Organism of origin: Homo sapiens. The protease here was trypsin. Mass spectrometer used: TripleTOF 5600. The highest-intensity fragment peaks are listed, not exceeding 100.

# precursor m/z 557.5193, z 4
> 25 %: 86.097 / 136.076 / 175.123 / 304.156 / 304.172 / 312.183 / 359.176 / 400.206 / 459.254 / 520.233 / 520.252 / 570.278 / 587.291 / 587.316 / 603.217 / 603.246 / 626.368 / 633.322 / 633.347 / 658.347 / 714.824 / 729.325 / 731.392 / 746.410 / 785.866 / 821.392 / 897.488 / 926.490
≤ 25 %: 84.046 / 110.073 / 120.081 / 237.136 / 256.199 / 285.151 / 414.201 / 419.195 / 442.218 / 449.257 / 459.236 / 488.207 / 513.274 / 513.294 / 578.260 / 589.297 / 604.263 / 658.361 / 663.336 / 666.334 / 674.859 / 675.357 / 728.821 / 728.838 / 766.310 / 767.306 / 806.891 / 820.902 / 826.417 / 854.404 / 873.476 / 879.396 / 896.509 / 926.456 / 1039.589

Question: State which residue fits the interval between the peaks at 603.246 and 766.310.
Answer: Gap of 163.064 observed, consistent with residue mass 163.063 for tyrosine (Y).

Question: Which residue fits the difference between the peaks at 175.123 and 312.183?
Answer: The residue mass of histidine (H) is 137.059, which matches the gap of 137.060.

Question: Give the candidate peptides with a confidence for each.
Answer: RSDEDYLYREELAQFHR
Confidence: almost certain, 99%
Other possibilities: none

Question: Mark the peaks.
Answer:
84.046: immonium E-H2O
86.097: immonium L/I
110.073: immonium H
120.081: immonium F
136.076: immonium Y
175.123: y(1)
312.183: y(2)
359.176: b(3)
442.218: y(3)-NH3
459.254: y(3)
488.207: b(4)
570.278: y(4)-NH3
587.316: y(4)
603.246: b(5)
658.347: y(5)
666.334: y(10)-NH3++
674.859: y(10)++
675.357: y(10)++ 13C
728.821: b(11)++
729.325: b(11)++ 13C
731.392: y(11)++
766.310: b(6)
820.902: b(13)++
879.396: b(7)
926.456: y(14)-NH3++

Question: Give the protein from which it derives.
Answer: NADPH--cytochrome P450 reductase (POR, P16435), residues 568 to 584.

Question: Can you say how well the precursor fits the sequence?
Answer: The error is +1.2 ppm relative to the theoretical m/z of 557.5186.